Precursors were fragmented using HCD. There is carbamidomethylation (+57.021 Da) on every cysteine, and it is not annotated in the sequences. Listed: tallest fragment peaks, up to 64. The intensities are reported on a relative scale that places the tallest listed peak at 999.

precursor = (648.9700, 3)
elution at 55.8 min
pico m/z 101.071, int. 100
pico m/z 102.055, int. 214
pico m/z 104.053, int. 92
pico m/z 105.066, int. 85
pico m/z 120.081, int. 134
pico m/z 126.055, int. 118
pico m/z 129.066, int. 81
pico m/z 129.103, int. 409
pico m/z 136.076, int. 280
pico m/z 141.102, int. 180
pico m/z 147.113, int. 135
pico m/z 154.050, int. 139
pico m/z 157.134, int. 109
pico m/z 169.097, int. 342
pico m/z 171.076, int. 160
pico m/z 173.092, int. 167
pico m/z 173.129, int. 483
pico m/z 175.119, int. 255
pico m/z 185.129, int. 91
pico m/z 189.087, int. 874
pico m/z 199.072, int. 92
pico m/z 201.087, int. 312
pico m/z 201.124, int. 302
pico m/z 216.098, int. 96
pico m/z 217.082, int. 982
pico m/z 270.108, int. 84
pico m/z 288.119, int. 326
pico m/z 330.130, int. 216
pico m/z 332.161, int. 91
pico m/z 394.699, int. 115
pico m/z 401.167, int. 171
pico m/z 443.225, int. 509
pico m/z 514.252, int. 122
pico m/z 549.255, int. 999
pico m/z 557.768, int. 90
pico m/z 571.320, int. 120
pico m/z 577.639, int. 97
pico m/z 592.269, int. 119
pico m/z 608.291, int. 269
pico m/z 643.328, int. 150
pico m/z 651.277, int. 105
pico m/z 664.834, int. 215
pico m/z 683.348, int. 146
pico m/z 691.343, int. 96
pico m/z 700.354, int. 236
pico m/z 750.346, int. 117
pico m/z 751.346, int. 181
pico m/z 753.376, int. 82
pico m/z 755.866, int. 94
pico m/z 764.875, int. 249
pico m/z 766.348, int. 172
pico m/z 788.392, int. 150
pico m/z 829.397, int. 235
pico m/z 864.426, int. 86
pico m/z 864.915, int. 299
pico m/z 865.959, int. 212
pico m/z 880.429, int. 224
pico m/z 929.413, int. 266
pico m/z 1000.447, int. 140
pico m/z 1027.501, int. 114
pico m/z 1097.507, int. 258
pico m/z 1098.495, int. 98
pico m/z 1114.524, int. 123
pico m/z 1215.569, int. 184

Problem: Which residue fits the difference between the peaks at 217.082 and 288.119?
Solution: gap=71.037; residue=alanine (A); residue mass=71.037

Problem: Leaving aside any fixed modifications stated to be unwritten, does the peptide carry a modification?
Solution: The answer is no.

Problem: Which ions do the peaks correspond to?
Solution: 549.255: y(11)-NH3++, 217.082: b(2), 189.087: a(2), 288.119: b(3), 201.087: internal EA, 864.915: y(17)++, 608.291: y(12)++, 1097.507: y(11)-NH3, 764.875: y(15)++, 700.354: y(14)++, 829.397: y(16)++, 880.429: y(9), 330.130: internal EAE, 664.834: y(13)++, 102.055: imm E, 1215.569: y(12), 751.346: b(14)++, 401.167: internal AEEA, 173.092: internal EA-CO, 120.081: imm F, 1114.524: y(11), 514.252: y(10)++, 1027.501: y(10), 157.134: internal AI-CO, 755.866: y(15)-H2O++, 199.072: b(2)-H2O, 185.129: internal AI, 557.768: y(11)++, 270.108: b(3)-H2O

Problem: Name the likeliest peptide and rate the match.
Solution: SEAEEAITSFNGHKPPGSS
P(correct): 99%

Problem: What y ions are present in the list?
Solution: y9, y10, y11, y12, y13, y14, y15, y16 and y17.